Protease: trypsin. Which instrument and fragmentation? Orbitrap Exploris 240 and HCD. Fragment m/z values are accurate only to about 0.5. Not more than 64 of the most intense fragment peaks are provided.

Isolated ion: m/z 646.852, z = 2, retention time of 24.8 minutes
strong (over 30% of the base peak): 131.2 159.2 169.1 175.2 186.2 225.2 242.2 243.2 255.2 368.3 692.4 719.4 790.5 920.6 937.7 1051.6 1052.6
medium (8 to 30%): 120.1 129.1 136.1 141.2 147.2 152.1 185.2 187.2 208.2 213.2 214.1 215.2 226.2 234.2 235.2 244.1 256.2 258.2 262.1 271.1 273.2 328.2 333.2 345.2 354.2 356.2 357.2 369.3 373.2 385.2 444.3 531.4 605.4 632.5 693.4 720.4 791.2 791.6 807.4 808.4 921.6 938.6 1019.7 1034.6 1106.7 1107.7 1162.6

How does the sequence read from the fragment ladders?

Since the precursor at m/z 646.852 has charge 2+, its neutral mass is 1291.689 Da.

For the y series, read from the C-terminus and start from water plus a proton (19.018):
y1 175.2: +156.2 = R
y ion 444.3: +269.1 = maybe L/I + R; order not shown
y ion 531.4: +87.1 = S
y ion 632.5: +101.1 = T
y ion 719.4: +86.9 = S
y ion 790.5: +71.1 = A
y ion 937.7: +147.2 = F
y ion 1051.6: +113.9 = N
Beyond the last y ion, up to the whole peptide (MH+): 241.1 = maybe K/Q + L/I; order not shown

b ions: N-terminus first, starting mass one proton (1.007):
b2 242.2: +241.2 = maybe K/Q + L/I; order not shown
b3 356.2: +114.0 = N
b ion 1019.7: +663.5 = residues left unassigned
Difference between MH+ less water and the last b ion: 255.0 = maybe R + V; order not shown

From b 1019.7, y 444.3 and the neutral mass: 170.3 = maybe A + V, or G + L/I; order not shown
From b 1019.7, y 175.2 and the neutral mass: 98.8 = V

These steps get as far as <241.2>NFASTS<170.3>VR, leaving the gaps open.

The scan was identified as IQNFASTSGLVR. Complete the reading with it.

241.2 Da is IQ, whose residues add up to 241.143.
170.3 Da is GL, whose residues add up to 170.106.
Its calculated mass is 1291.688 Da, and the precursor gives 1291.689.

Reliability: firm
Peaks accounted for:
120.1  immonium F
175.2  y1
225.2  b2-17
242.2  b2
328.2  a3
356.2  b3
444.3  y4
531.4  y5
632.5  y6
719.4  y7
720.4  y7 isotope
790.5  y8
920.6  y9-17
921.6  y9-17 isotope
937.7  y9
938.6  y9 isotope
1019.7  b10
1034.6  y10-17
1051.6  y10
1052.6  y10 isotope
1162.6  y11-17